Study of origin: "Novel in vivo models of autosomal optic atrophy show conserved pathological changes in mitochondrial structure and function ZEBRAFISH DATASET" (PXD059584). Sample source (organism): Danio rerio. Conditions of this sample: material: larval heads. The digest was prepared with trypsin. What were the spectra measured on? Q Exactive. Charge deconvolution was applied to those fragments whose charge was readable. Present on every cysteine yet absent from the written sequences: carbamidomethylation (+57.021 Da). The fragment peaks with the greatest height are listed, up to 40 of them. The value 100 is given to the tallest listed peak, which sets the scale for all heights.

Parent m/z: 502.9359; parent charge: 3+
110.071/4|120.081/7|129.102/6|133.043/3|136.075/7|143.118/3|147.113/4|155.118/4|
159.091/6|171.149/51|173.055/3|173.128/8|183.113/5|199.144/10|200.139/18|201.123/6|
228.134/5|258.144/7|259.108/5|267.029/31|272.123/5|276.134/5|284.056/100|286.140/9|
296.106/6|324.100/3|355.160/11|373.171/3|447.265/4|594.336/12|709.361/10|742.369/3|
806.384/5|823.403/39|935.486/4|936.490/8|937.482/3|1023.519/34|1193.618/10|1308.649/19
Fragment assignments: 147.113 is y1, 447.265 is y4, 594.336 is y5, 709.361 is y6, 823.403 is y7, 936.490 is y8, 1023.519 is y9, 1193.618 is y11, 1308.649 is y12, 199.144 is b2, 129.102 is y1-H2O, 806.384 is y7-NH3, 171.149 is a2, 173.055 is int(DG), 173.128 is int(LS-CO), 183.113 is int(LS-H2O), 200.139 is int(IN-CO), 201.123 is int(LS), 228.134 is int(IN), 258.144 is int(GLS), 272.123 is int(VDG), 286.140 is int(DGL), 373.171 is int(DGLS), 120.081 is immonium F
Best hit: VVDGLSINDFSRGK, probability 99%
PTMs: none
Chemical formula: C65H107N19O22
Calculated monoisotopic mass: 1505.7838 Da
Mass error: +1.4 ppm
Backbone bonds with an ion: 9 of 13
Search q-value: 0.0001
Stretches of unproven order: G4-L5, S11-G13